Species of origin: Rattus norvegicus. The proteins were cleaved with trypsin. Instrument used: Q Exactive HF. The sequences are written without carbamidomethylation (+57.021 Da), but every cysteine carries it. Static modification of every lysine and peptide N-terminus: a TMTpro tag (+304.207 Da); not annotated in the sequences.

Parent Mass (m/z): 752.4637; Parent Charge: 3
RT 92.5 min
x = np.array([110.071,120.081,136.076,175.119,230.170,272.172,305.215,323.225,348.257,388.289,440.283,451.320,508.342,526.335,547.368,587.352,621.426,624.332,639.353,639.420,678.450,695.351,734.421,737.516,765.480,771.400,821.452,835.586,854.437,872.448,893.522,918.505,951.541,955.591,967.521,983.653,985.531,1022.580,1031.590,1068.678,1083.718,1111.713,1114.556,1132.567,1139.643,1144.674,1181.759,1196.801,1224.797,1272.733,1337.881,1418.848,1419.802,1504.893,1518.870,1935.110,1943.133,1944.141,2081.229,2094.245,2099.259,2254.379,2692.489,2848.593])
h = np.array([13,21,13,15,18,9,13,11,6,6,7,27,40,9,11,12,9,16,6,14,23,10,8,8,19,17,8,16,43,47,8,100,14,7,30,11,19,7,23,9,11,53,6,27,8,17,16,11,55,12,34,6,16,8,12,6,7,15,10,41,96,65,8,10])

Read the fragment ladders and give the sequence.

Converting the precursor at m/z 752.4637 (3+) to neutral mass gives 2254.369 Da.

Take water plus a proton (19.018) as the start and read the y series from the C-terminus:
y1 175.119: +156.101 = R
y(n) 587.352: +412.233 = a gap of unknown composition
y(n) 734.421: +147.069 = F
y(n) 821.452: +87.031 = S
y(n) 918.505: +97.053 = P
y(n) 1031.590: +113.085 = L/I
y(n) 1144.674: +113.084 = L/I
y(n) 1272.733: +128.059 = Q
y(n) 1419.802: +147.069 = F
y(n) 1518.870: +99.068 = V
Interval from the last y ion to the full peptide (MH+): 736.51 = K(+304.21) with the terminal +304.21

b ions: N-terminus first, starting mass one proton (1.007):
b1 737.516: +736.509 = K(+304.21) with the terminal +304.21
b3 983.653: +246.137 = maybe F + V; order not shown
b4 1111.713: +128.060 = Q
b5 1224.797: +113.084 = L/I
b6 1337.881: +113.084 = L/I

These singly charged ions give only part of the sequence: KVFQLLPSF<gap 412.233>R. L is written for L/I.

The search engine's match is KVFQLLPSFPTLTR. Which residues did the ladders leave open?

412.233: PTLT, 412.232 by calculation
The whole peptide comes to 2254.370 Da, against 2254.369 measured.

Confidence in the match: firm
Fragment ions: 120.081 F immonium, 175.119 y1, 305.215 cleaved tag, 587.352 y5, 734.421 y6, 737.516 b1, 821.452 y7, 918.505 y8, 983.653 b3, 1031.590 y9, 1083.718 a4, 1111.713 b4, 1144.674 y10, 1196.801 a5, 1224.797 b5, 1272.733 y11, 1337.881 b6, 1419.802 y12, 1518.870 y13